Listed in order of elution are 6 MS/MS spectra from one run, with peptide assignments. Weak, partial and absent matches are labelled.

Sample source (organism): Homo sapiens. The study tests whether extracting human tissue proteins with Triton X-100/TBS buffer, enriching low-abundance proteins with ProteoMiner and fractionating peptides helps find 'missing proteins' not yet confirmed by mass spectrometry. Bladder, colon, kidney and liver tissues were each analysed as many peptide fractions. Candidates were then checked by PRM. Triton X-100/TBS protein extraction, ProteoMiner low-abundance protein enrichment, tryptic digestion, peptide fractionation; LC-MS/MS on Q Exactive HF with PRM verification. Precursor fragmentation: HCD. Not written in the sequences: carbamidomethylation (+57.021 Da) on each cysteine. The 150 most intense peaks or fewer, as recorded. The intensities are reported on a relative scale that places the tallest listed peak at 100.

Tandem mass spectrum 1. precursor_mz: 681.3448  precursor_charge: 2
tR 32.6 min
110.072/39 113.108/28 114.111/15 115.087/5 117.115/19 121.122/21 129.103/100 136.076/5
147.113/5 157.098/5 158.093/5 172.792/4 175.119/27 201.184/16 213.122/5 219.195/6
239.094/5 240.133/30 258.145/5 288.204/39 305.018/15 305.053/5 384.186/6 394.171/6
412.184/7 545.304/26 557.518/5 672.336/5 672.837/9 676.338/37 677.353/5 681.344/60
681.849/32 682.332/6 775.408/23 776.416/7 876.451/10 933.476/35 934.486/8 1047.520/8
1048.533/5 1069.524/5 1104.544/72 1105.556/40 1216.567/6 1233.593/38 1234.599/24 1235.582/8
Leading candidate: KEGNGTVMGAEIR (70%) or KEGNGTVMGAELR (25%)
Mass alone cannot separate the I and L versions.
Peak annotations under the best match:
y1 175.119
y2 288.204
y5 545.304
y6 676.338
y7 775.408
y8 876.451
y9 933.476
y10 1047.520
y11 1104.544
y12 1233.593
b2 258.145
y1-NH3 158.093
y12-NH3 1216.567
b2-H2O 240.133
b4-NH3 412.184
parent-H2O^2+ 672.336
parent-NH3^2+ 672.837
parent^2+ 681.344
parent^2+ 13C 681.849
y7 13C 776.416
y9 13C 934.486
y11 13C 1105.556
y12 13C 1234.599

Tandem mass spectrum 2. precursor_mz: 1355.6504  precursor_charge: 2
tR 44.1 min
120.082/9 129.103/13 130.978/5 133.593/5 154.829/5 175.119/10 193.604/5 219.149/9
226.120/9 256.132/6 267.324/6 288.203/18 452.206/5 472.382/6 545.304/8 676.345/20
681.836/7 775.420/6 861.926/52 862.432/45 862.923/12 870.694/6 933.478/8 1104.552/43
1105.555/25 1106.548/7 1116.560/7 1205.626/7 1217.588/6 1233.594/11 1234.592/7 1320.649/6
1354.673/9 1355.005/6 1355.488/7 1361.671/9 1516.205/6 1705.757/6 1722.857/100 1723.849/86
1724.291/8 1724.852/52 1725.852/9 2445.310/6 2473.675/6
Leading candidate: [+42.0106]-EDFVEGLRVFDKEGNGTVMGAELR (90%)
Chemical formula: C117H184N32O40S
Order not fixed by the main ion series: E1-R8, V9-D11, G14-N15, G16-T17, G20-E22
Peak annotations:
y1 175.119
y2 288.203
y5 545.304
y6 676.345
y7 775.420
y9 933.478
y11 1104.552
y12 1233.594
y13 1361.671
y16 1722.857
y16^2+ 861.926
b10-NH3 1217.588
imm. F 120.082
y16^2+ 13C 862.432
y11 13C 1105.555
y12 13C 1234.592
y16 13C 1723.849
y16 13C2 1724.852
y16 13C3 1725.852

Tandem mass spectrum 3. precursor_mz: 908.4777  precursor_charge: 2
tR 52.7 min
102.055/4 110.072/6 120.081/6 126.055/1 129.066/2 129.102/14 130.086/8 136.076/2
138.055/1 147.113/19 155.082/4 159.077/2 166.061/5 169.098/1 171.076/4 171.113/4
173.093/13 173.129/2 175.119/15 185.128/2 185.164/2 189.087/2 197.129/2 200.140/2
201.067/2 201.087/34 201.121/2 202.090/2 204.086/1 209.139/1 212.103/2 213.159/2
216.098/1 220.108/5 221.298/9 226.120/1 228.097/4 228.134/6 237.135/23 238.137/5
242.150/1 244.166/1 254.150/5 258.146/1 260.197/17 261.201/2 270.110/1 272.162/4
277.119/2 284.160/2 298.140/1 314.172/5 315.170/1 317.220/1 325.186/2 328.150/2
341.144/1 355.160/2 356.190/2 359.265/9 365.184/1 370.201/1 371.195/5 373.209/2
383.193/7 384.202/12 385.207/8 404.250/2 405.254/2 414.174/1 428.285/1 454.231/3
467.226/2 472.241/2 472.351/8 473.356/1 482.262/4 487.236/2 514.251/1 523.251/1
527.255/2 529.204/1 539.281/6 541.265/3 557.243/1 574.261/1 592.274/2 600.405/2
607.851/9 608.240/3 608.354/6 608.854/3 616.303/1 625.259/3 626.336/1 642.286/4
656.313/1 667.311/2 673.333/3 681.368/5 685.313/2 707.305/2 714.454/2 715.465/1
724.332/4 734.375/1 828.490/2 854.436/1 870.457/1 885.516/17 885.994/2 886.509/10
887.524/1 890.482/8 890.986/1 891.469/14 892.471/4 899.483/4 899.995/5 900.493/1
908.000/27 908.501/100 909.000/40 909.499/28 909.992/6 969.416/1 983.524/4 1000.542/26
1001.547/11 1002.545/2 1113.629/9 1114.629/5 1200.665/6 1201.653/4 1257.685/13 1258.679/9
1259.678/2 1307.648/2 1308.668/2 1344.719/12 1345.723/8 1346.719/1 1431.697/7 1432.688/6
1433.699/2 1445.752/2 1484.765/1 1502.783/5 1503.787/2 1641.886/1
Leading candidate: AELGTSGSIDGNNQLVIK (99%)
Chemical formula: C76H130N22O29
Order not fixed by the main ion series: A1-E2
Peak annotations:
y1 147.113
y2 260.197
y3 359.265
y4 472.351
y5 600.405
y6 714.454
y7 828.490
y8 885.516
y9 1000.542
y10 1113.629
y11 1200.665
y12 1257.685
y13 1344.719
y14 1445.752
y15 1502.783
b2 201.087
b3 314.172
b4 371.195
b5 472.241
b7 616.303
y1-H2O 129.102
y1-NH3 130.086
y9-NH3 983.524
y15-H2O 1484.765
b5-H2O 454.231
b6-H2O 541.265
b8-H2O 685.313
a2 173.093
parent-H2O^2+ 899.483
internal GT 159.077
internal TS-H2O 171.076
internal LG 171.113
internal LV-CO 185.164
internal TS 189.087
internal LV 213.159
internal QL 242.150
internal LGT-H2O 254.150
internal GSI 258.146
internal LGT 272.162
internal GNNQ 414.174
imm. E 102.055
b2 13C 202.090
y2 13C 261.201
y4 13C 473.356
y9 13C 1001.547
y9 13C2 1002.545
y10 13C 1114.629
y12 13C 1258.679
y12 13C2 1259.678
y13 13C 1345.723
y13 13C2 1346.719
y15 13C 1503.787

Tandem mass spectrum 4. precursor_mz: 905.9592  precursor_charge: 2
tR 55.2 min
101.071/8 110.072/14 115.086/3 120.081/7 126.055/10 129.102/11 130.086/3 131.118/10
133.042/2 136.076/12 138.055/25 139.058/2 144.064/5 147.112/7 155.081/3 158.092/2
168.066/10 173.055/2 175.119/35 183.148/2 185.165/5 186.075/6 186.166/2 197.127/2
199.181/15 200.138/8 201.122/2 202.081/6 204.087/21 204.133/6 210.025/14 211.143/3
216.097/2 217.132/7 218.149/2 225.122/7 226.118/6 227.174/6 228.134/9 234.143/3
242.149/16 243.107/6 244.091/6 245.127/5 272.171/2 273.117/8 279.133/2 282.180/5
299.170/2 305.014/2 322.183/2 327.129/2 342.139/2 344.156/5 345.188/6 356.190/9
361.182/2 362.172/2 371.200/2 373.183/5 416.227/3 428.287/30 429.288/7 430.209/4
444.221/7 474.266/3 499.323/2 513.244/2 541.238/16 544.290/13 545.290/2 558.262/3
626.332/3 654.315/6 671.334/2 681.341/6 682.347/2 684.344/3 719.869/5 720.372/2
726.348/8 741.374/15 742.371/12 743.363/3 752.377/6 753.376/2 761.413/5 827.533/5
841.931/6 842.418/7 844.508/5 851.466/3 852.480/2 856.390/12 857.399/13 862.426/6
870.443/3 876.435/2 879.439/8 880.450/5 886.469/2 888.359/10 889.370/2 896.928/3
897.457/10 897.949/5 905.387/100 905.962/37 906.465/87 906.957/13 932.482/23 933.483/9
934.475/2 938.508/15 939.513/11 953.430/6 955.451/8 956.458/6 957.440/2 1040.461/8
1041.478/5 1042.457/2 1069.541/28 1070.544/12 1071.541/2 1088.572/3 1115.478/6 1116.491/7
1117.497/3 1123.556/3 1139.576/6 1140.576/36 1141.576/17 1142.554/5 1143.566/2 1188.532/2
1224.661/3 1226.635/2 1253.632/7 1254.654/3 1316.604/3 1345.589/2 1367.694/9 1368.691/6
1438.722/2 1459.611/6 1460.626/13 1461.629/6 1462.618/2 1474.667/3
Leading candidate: AGPFANIAHGNSSIIADR (90%)
Chemical formula: C78H123N25O25
Order not fixed by the main ion series: G10-N11, S12-I14, A16-D17
Peak annotations:
y1 175.119
y3 361.182
y4 474.266
y7 761.413
y9 932.482
y10 1069.541
y11 1140.576
y12 1253.632
y13 1367.694
y13^2+ 684.344
y14 1438.722
y14^2+ 719.869
y16^2+ 841.931
y17^2+ 870.443
b3 226.118
b4 373.183
b5 444.221
b6 558.262
b9 879.439
y1-NH3 158.092
y2-NH3 273.117
y3-NH3 344.156
y11-NH3 1123.556
b6-NH3 541.238
b7-NH3 654.315
b9-NH3 862.426
b16-H2O^2+ 752.377
a2 101.071
a4 345.188
a5 416.227
parent-NH3^2+ 897.457
parent^2+ 905.962
internal ANI 299.170
internal PFAN 430.209
imm. H 110.072
imm. F 120.081
y14^2+ 13C 720.372
y9 13C 933.483
y10 13C 1070.544
y10 13C2 1071.541
y11 13C 1141.576
y13 13C 1368.691

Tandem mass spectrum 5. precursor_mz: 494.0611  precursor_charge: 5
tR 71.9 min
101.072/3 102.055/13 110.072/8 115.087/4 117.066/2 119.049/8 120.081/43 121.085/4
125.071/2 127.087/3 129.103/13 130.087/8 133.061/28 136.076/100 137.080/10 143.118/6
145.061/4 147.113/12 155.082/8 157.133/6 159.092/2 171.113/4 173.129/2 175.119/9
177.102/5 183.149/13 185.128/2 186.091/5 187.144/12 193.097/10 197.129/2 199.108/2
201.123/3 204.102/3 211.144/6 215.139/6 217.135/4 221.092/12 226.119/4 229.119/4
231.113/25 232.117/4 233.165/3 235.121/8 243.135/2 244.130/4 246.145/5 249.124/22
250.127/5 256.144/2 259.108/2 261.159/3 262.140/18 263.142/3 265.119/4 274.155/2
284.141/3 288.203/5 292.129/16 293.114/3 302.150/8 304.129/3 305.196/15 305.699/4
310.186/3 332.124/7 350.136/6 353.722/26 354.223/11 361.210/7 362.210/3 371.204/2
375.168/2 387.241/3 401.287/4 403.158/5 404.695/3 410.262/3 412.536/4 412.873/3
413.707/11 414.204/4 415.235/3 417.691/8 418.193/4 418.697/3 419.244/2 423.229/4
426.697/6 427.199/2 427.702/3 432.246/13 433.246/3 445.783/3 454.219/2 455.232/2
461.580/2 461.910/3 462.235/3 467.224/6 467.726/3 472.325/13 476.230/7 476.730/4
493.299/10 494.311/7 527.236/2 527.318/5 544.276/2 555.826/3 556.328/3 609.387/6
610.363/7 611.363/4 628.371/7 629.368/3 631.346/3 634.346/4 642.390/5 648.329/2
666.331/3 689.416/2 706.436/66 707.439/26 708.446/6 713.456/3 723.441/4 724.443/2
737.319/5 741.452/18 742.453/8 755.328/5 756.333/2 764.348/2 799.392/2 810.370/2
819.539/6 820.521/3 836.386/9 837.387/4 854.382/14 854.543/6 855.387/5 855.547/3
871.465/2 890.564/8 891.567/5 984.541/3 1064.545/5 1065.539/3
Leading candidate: SGDGVTHTVPIYEGYALPHAILR (99%)
Chemical formula: C112H172N30O33
Order not fixed by the main ion series: S1-G2, D3-T8, V9-P10, Y12-E13
Peak annotations:
y1 175.119
y2 288.203
y3 401.287
y4 472.325
y5 609.387
y5^2+ 305.196
y6 706.436
y6^2+ 353.722
y7^2+ 410.262
y8 890.564
y8^2+ 445.783
y9^2+ 527.318
y10^2+ 555.826
b2 145.061
b8 755.328
b10^2+ 476.230
b11 1064.545
y6-NH3 689.416
b8-H2O 737.319
b9-H2O 836.386
b10-H2O^2+ 467.224
a2 117.066
internal GYA 292.129
internal YEG-H2O 332.124
internal YEG 350.136
internal ALPH 419.244
imm. E 102.055
imm. H 110.072
imm. Y 136.076
imm. Y 13C 137.080
y5^2+ 13C 305.699
y6^2+ 13C 354.223
b10-H2O^2+ 13C 467.726
b10^2+ 13C 476.730
y10^2+ 13C 556.328
y6 13C 707.439
y6 13C2 708.446
b8 13C 756.333
b9-H2O 13C 837.387
y8 13C 891.567
b11 13C 1065.539

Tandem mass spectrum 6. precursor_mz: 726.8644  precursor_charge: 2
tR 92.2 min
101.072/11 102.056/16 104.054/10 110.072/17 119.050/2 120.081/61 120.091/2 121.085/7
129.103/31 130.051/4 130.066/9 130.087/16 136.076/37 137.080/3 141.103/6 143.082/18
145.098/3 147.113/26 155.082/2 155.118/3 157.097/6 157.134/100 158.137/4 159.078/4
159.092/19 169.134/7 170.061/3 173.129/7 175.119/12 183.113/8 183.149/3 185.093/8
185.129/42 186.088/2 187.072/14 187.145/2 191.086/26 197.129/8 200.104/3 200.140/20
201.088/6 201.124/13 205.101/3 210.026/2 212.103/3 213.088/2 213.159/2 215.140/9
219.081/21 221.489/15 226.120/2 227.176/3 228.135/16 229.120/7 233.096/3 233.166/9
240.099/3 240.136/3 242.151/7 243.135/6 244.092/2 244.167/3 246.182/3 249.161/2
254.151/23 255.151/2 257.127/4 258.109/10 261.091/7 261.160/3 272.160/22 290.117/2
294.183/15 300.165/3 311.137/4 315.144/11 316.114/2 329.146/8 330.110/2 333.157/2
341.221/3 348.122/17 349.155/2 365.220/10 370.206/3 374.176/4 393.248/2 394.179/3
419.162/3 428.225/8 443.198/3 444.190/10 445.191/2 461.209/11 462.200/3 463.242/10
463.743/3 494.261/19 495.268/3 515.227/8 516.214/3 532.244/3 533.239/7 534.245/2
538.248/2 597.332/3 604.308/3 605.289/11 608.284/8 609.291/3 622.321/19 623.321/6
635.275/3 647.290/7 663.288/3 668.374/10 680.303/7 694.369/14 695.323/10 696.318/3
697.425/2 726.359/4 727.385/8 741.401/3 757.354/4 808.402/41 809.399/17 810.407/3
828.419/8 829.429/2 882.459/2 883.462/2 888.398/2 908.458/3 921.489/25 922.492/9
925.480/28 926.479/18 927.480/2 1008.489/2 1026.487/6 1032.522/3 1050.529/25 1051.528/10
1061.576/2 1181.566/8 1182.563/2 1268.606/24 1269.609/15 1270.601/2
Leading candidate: AISMELWQEAFK (99%)
Chemical formula: C67H101N15O19S
Order not fixed by the main ion series: A1-I2
Peak annotations:
y1 147.113
y2 294.183
y3 365.220
y4 494.261
y5 622.321
y6 808.402
y7 921.489
y8 1050.529
y9 1181.566
y10 1268.606
b2 185.129
b3 272.160
b5 532.244
y1-H2O 129.103
y1-NH3 130.087
y5-H2O 604.308
y5-NH3 605.289
y8-H2O 1032.522
b3-H2O 254.151
a2 157.134
a3 244.167
internal IS-CO 173.129
internal IS-H2O 183.113
internal SM-CO 191.086
internal EA 201.088
internal IS 201.124
internal EL-CO 215.140
internal SM 219.081
internal ME-CO 233.096
internal QE-H2O 240.099
internal EL 243.135
internal QE 258.109
internal ME 261.091
internal QEA-H2O 311.137
internal WQ 315.144
internal QEA 329.146
internal SME 348.122
internal MEL 374.176
internal WQE 444.190
internal ISME 461.209
internal WQEA 515.227
imm. Q 101.072
imm. E 102.056
imm. M 104.054
imm. F 120.081
imm. W 159.092
imm. F 13C 121.085
a2 13C 158.137
b3-H2O 13C 255.151
internal WQE 13C 445.191
y4 13C 495.268
y5 13C 623.321
y6 13C 809.399
y6 13C2 810.407
y7 13C 922.492
y8 13C 1051.528
y9 13C 1182.563
y10 13C 1269.609
y10 13C2 1270.601